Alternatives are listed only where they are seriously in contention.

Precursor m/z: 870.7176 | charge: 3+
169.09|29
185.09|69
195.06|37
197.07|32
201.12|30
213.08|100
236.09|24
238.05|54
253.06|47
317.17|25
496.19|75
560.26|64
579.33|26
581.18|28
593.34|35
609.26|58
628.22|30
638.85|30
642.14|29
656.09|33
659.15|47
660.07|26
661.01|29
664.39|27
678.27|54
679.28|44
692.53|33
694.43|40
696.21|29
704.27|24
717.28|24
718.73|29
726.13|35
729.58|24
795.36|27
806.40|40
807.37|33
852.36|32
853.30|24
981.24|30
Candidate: DHDQISVGEAEVS(ph)DQNFVNEGIK - 98%
Chemical formula: C106H165N30O45P
Calculated monoisotopic mass: 2609.1283 Da
Error: +1.0 ppm
Cleavages seen: 10 of 22
Protein match: Cold-regulated protein 27 (COR27, Q8L8T7)
Protein positions: 184-206
Precursor neutral mass: 2609.131 Da
Order not shown by the fragments: D1-H2, D3-Q4, A10-N16, F17-V18, N19-E20, G21-K23
Fragment assignments: 253.06 b2 | 317.17 y3 | 496.19 b4 | 560.26 y5 | 581.18 a5 | 609.26 b5 | 678.27 b6-H2O | 696.21 b6 | 795.36 b7 | 806.40 y7 | 852.36 b8 | 981.24 b9

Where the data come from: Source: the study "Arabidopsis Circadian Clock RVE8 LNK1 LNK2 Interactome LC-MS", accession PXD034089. Taxon: Arabidopsis thaliana. Experimental condition: material: seedlings; medium: half-strength Murashige and Skoog agar with 1% sucrose; setting: 12 h light:12 h dark, 22 °C; treatment: YFP-COR27 bait; genotype: 35S::YFP-COR27; time: ZT9. Mass spectrometer used: Orbitrap Fusion Lumos. Fragment masses are of low resolution, good to about 0.5 m/z.